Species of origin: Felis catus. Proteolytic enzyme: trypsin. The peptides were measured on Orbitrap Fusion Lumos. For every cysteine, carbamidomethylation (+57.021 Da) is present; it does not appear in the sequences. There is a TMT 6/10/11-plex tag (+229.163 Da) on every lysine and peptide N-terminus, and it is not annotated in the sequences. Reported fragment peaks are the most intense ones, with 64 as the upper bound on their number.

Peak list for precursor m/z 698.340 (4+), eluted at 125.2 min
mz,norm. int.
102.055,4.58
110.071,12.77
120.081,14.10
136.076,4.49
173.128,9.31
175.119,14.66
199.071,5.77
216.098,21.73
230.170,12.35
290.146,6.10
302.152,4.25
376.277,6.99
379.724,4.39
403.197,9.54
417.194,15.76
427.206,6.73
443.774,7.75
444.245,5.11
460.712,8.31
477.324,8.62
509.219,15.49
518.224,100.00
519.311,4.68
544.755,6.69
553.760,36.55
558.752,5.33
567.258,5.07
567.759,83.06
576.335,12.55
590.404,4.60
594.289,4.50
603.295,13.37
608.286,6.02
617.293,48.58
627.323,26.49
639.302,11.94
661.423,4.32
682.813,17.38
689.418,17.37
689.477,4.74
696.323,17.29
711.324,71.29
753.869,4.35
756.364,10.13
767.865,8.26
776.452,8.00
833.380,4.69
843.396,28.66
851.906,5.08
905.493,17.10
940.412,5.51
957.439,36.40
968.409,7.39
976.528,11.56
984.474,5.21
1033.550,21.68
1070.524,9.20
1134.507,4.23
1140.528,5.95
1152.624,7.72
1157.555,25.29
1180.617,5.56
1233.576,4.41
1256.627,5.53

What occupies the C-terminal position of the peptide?
It is arginine (R).

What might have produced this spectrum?
YMN[Deamidated]GHSDVVMGLVSLNSESLHDR
Posterior probability: 0.95

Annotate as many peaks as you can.
Imm-E (102.055), Imm-H (110.071), Imm-Y (136.076), y1 (175.119), tag ion (230.170), y2 (290.146), int MGL (302.152), b5^2 (417.194), y3 (427.206), b6^2 (460.712), b7-H2O^2 (509.219), b7^2 (518.224), b8-H2O^2 (558.752), b8^2 (567.759), b9-H2O^2 (608.286), b9^2 (617.293), y5 (627.323), b3 (639.302), b10^2 (682.813), b4 (696.323), b11^2 (711.324), y6 (756.364), b12^2 (767.865), b5 (833.380), y7 (843.396), b14-H2O^2 (851.906), y8-NH3 (940.412), y8 (957.439), y9 (1070.524), b8 (1134.507), y10-NH3 (1140.528), y10 (1157.555), b9 (1233.576), y11 (1256.627)

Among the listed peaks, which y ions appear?
y1, y2, y3, y5, y6, y7, y8, y9, y10 and y11.

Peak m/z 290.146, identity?
The signal at m/z 290.146 is annotated y2: the last 2 residues (DR), charge 1+.

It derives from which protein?
Cystathionine gamma-lyase (CTH, A0ABI7Y2U1), residues 213 to 235.

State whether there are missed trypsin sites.
No missed cleavages.